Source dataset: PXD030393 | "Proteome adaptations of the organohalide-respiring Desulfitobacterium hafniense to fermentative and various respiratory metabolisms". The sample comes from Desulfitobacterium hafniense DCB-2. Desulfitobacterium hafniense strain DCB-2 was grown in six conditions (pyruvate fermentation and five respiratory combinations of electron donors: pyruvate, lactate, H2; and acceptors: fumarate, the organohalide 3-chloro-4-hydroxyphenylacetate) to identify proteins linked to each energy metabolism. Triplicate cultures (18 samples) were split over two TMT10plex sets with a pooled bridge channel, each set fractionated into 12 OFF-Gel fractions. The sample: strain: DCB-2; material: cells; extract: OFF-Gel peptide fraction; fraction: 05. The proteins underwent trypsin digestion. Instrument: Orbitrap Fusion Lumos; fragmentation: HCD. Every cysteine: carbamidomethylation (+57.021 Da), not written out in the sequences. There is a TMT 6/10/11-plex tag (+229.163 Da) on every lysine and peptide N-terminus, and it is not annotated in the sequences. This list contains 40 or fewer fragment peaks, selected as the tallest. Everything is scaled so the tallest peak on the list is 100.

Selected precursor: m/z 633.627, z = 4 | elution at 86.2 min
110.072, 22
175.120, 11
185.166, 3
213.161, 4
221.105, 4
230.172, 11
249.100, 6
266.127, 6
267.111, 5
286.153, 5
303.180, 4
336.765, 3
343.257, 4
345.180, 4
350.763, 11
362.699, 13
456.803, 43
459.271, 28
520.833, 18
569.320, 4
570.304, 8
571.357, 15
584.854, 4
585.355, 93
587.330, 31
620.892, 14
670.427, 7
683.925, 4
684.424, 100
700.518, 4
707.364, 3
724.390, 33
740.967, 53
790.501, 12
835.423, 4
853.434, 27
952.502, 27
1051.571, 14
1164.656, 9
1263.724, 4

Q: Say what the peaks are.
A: 175.120 is y1 +R, 303.180 is y2 +Q, 459.271 is y4 +GV, 587.330 is y5 +Q, 724.390 is y6 +H, 362.699 is y6^2, 853.434 is y7 +E, 952.502 is y8 +V, 1051.571 is y9 +V, 1164.656 is y10 +L, 1263.724 is y11 +V, 343.257 is b1 +I, 700.518 is b2 +K, 350.763 is b2^2, 456.803 is b4^2 +PD, 520.833 is b5^2 +Q, 585.355 is b6^2 +E, 684.424 is b8^2 +VV, 740.967 is b9^2 +L, 790.501 is b10^2 +V, 286.153 is y2-17, 570.304 is y5-17, 707.364 is y6-17, 835.423 is y7-18, 185.166 is internal VL-28, 213.161 is internal VL, 249.100 is internal EH-18, 266.127 is internal HQ, 267.111 is internal EH, 110.072 is immonium H, 230.172 is whole tag

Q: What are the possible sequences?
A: IKPDQEVVLVVEHQGVQR
Certainty: 99%

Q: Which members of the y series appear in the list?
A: y1, y2, y4, y5, y6, y7, y8, y9, y10 and y11.